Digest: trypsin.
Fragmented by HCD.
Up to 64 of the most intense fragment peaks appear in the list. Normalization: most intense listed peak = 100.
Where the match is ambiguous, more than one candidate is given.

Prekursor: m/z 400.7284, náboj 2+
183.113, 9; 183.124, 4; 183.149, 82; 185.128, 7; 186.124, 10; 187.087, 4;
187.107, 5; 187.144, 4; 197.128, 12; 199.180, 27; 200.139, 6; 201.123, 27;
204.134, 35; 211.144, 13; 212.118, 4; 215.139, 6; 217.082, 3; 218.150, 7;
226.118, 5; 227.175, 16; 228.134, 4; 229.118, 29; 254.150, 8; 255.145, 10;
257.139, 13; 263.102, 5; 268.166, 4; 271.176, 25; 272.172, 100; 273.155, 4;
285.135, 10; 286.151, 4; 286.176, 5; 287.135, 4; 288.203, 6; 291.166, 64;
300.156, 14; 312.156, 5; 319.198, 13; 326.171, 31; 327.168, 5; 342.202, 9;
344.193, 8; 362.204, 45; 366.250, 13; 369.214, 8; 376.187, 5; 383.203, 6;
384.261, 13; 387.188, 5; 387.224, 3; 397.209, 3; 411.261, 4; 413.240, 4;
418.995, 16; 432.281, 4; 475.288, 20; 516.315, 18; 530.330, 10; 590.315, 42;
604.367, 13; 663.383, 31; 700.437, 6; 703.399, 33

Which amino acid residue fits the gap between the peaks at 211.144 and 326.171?
The interval measures 115.027 and matches aspartate (D), residue mass 115.027.

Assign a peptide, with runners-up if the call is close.
PLDIASGK
P(correct): 99%

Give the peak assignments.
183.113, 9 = ?; 183.124, 4 = ?; 183.149, 82 = a2; 185.128, 7 = ?; 186.124, 10 = y2-H2O; 187.087, 4 = ?;
187.107, 5 = y2-NH3; 187.144, 4 = ?; 197.128, 12 = ?; 199.180, 27 = ?; 200.139, 6 = ?; 201.123, 27 = ?;
204.134, 35 = y2; 211.144, 13 = b2; 212.118, 4 = ?; 215.139, 6 = ?; 217.082, 3 = ?; 218.150, 7 = ?;
226.118, 5 = ?; 227.175, 16 = ?; 228.134, 4 = ?; 229.118, 29 = ?; 254.150, 8 = ?; 255.145, 10 = ?;
257.139, 13 = ?; 263.102, 5 = ?; 268.166, 4 = ?; 271.176, 25 = ?; 272.172, 100 = ?; 273.155, 4 = y3-H2O;
285.135, 10 = ?; 286.151, 4 = ?; 286.176, 5 = ?; 287.135, 4 = ?; 288.203, 6 = ?; 291.166, 64 = y3;
300.156, 14 = internal-DIA; 312.156, 5 = ?; 319.198, 13 = ?; 326.171, 31 = b3; 327.168, 5 = ?; 342.202, 9 = internal-LDI;
344.193, 8 = y4-H2O; 362.204, 45 = y4; 366.250, 13 = ?; 369.214, 8 = ?; 376.187, 5 = ?; 383.203, 6 = ?;
384.261, 13 = ?; 387.188, 5 = internal-DIAS; 387.224, 3 = ?; 397.209, 3 = ?; 411.261, 4 = ?; 413.240, 4 = internal-LDIA;
418.995, 16 = ?; 432.281, 4 = ?; 475.288, 20 = y5; 516.315, 18 = ?; 530.330, 10 = ?; 590.315, 42 = y6;
604.367, 13 = ?; 663.383, 31 = ?; 700.437, 6 = ?; 703.399, 33 = y7

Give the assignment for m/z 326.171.
The peak at m/z 326.171 is the ion b3, which here means the first 3 residues (PLD), charge 1+.

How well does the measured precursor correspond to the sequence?
A theoretical m/z of 400.7293 puts the error at -2.1 ppm.

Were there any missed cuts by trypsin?
None were missed.

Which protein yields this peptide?
Acetylornithine aminotransferase (argD, P59316), residues 23 to 30.